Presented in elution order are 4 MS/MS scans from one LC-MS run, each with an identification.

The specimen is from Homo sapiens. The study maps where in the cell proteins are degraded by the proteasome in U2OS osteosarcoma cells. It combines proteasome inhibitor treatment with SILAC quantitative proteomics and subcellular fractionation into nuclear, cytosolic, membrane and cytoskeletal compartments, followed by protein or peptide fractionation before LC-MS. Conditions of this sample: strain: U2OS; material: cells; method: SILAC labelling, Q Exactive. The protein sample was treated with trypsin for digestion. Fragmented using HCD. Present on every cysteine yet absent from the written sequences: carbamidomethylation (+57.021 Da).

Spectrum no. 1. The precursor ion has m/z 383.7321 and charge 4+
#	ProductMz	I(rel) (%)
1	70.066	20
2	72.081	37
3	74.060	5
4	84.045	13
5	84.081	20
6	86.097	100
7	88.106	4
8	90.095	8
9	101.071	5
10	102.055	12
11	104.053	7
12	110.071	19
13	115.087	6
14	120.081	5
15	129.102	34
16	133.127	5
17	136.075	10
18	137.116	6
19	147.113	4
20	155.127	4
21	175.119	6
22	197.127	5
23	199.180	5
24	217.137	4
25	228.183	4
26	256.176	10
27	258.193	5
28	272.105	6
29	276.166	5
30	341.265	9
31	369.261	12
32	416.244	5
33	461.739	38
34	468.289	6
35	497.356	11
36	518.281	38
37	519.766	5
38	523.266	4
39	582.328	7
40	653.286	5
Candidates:
- RVLKIIREEYGR (almost certain, 99%)
PTMs: none
Matched intensity: 65%
Residues whose order the peaks leave open: R1-V2, I6-R7, E8-G11
Labelled peaks: 175.12 (y1), 653.29 (y5), 461.74 (y7(2+)), 518.28 (y8(2+)), 582.33 (y9(2+)), 256.18 (b2), 369.26 (b3), 497.36 (b4), 120.08 (b2-NH3(2+)), 228.18 (a2), 341.27 (a3), 72.08 (immonium V), 84.05 (immonium E-H2O), 84.08 (immonium K-NH3), 86.10 (immonium L/I), 102.06 (immonium E), 136.08 (immonium Y)

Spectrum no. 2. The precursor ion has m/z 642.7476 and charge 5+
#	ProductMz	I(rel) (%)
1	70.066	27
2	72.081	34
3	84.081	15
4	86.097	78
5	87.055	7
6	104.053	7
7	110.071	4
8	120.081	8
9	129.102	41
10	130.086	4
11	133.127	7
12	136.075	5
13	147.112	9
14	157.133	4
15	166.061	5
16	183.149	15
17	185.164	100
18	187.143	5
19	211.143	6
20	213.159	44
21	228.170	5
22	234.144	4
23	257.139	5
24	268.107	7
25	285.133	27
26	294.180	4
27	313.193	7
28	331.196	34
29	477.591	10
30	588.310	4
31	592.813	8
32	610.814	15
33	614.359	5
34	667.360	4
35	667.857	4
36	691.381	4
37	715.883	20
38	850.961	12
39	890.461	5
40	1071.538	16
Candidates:
- FHGTVKAENGKLVINGNPITIFQERDPSK (highly likely, 90%)
PTMs: none
Matched intensity: 84%
Residues whose order the peaks leave open: F1-H2, G3-V13, I14-N17, T20-D26
Labelled peaks: 147.11 (y1), 234.14 (y2), 331.20 (y3), 610.81 (y10(2+)), 667.36 (y11(2+)), 715.88 (y12(2+)), 477.59 (y12(3+)), 285.13 (b2), 691.38 (b13(2+)), 129.10 (y1-H2O), 130.09 (y1-NH3), 257.14 (a2), 183.15 (int(PI-CO)), 185.16 (int(LV-CO)), 211.14 (int(PI)), 213.16 (int(LV)), 228.17 (int(VK)), 70.07 (immonium P), 72.08 (immonium V), 84.08 (immonium K-NH3), 86.10 (immonium L/I), 87.06 (immonium N), 110.07 (immonium H), 120.08 (immonium F), 667.86 (y11(2+) isotope)

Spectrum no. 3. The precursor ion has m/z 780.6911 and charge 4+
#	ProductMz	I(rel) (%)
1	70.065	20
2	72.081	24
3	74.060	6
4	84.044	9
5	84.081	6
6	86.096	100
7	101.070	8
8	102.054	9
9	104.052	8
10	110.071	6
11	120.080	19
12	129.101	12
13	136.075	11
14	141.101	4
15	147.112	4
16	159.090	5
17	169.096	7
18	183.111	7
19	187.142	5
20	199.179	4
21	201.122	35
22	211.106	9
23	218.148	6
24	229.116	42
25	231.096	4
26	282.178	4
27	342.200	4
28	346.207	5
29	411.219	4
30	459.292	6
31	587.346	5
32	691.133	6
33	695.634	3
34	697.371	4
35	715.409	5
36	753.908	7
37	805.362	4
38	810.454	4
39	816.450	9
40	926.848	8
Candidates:
- EVLPALENNKEQIQKIIETLTQQLQAK (highly likely, 90%)
PTMs: none
Matched intensity: 79%
Residues whose order the peaks leave open: E1-V2, P4-L20
Labelled peaks: 147.11 (y1), 74.06 (y1(2+)), 218.15 (y2), 346.21 (y3), 459.29 (y4), 587.35 (y5), 715.41 (y6), 816.45 (y7), 926.85 (y24(3+)), 229.12 (b2), 342.20 (b3), 129.10 (y1-H2O), 211.11 (b2-H2O), 102.05 (a1), 201.12 (a2), 141.10 (int(PA-CO)), 169.10 (int(PA)), 231.10 (int(ET)), 282.18 (int(LPA)), 411.22 (int(PALE)), 70.07 (immonium P), 72.08 (immonium V), 84.04 (immonium E-H2O), 84.08 (immonium K-NH3), 86.10 (immonium L/I), 101.07 (immonium Q)

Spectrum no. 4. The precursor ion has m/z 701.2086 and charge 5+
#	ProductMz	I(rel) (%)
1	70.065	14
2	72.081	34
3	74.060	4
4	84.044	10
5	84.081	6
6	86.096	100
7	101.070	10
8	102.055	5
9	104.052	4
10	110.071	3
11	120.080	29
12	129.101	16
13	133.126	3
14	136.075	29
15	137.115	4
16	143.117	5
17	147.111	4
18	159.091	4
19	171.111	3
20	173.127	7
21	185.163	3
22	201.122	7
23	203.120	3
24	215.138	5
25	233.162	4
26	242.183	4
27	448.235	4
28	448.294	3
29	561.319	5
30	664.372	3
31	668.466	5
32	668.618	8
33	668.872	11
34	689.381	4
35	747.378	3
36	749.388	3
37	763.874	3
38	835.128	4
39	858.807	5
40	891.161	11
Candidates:
- LKLSILYPATTGRNFDEILRVVISLQLTAEK (highly likely, 90%)
PTMs: none
Matched intensity: 82%
Residues whose order the peaks leave open: L1-K2, L3-L6, T10-L25, T28-E30
Labelled peaks: 147.11 (y1), 74.06 (y1(2+)), 448.24 (y4), 561.32 (y5), 689.38 (y6), 835.13 (y22(3+)), 858.81 (y23(3+)), 891.16 (y24(3+)), 242.18 (b2), 668.47 (b6), 129.10 (y1-H2O), 173.13 (int(LS-CO)), 201.12 (int(LS)), 215.14 (int(LT)), 70.07 (immonium P), 72.08 (immonium V), 84.04 (immonium E-H2O), 84.08 (immonium K-NH3), 86.10 (immonium L/I), 101.07 (immonium Q), 102.06 (immonium E), 120.08 (immonium F), 136.08 (immonium Y)